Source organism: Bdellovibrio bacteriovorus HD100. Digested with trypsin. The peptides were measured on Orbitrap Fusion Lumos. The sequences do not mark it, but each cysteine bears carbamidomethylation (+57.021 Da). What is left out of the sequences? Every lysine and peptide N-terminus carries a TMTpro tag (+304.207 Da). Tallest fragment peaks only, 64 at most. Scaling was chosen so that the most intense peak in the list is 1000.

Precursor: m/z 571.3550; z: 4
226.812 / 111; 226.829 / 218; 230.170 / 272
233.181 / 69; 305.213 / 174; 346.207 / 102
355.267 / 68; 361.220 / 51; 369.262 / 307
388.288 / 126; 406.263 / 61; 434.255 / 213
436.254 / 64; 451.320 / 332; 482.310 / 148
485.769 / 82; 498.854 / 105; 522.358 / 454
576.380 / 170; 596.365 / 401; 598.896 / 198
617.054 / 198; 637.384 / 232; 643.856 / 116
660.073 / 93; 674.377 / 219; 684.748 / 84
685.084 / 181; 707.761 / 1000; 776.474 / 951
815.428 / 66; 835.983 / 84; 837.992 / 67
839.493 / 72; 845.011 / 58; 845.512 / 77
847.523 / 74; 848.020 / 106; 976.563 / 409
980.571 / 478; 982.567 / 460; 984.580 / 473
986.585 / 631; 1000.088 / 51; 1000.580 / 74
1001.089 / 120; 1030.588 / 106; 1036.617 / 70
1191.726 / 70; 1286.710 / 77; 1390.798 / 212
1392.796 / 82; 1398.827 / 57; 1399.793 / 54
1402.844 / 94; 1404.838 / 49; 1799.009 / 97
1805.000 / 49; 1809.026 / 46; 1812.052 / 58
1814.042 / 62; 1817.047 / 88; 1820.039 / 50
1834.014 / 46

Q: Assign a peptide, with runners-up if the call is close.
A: {"ETRPQAVAELKK": "near certain, 98%"}

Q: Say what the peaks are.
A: whole tag = 305.21, b3++ = 346.21, a1+ = 406.26, b1+ = 434.26, y1+ = 451.32, b6-NH3++ = 485.77, y3++ = 498.85, y5++ = 598.90, y11+++ = 617.05, b9++ = 643.86, b3-NH3+ = 674.38, b9+ = 1286.71, b10+ = 1399.79, b11-H2O+ = 1814.04

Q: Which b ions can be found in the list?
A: b1, b3, b9 and b10.

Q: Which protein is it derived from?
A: Tetratricopeptide repeat protein (Bd0043, Q6MRN2), residues 63 to 74.

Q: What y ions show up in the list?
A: y1, y3, y5 and y11.

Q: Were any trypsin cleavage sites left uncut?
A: Missed cleavage count: 1; located after K11.